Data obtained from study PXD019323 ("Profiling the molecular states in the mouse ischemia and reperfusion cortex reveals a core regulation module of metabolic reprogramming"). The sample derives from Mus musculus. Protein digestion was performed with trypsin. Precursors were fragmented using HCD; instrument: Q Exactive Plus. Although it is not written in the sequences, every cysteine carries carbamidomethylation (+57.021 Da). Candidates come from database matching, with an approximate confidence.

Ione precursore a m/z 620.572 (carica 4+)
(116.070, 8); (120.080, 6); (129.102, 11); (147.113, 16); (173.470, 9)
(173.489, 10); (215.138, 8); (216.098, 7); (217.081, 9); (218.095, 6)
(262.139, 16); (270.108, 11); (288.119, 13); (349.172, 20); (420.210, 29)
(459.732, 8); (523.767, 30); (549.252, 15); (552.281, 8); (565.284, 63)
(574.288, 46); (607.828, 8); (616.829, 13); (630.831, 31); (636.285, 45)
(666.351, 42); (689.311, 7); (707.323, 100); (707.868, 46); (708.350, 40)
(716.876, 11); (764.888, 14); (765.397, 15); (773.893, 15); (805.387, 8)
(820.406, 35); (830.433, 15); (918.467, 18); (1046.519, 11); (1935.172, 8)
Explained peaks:
* 147.113 = y1
* 262.139 = y2
* 349.172 = y3
* 420.210 = y4
* 549.252 = y5
* 636.285 = y6
* 707.323 = y7
* 820.406 = y8
* 805.387 = b6
* 918.467 = b7
* 459.732 = b7^2
* 1046.519 = b8
* 523.767 = b8^2
* 574.288 = b9^2
* 630.831 = b10^2
* 666.351 = b11^2
* 716.876 = b12^2
* 773.893 = b13^2
* 830.433 = b14^2
* 129.102 = y1-H2O
* 689.311 = y7-H2O
* 565.284 = b9-H2O^2
* 707.868 = b12-H2O^2
* 708.350 = b12-NH3^2
* 764.888 = b13-H2O^2
* 218.095 = a2
* 215.138 = int(TL)
* 216.098 = int(TN)
* 217.081 = int(SE)
* 270.108 = int(ASE-H2O)
* 288.119 = int(ASE)
Potential peptides:
1. NMAHHK(hib)LQTLATNLLASEASDK (high)
Formula: C105H175N31O36S | Calculated monoisotopic mass: 2478.2537 Da | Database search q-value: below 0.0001 | Protein match: WD repeat-containing protein 7 (Wdr7, Q920I9) | Species: Mus musculus | Observed mass: 2478.259 Da | Order taken from the database: N1-K6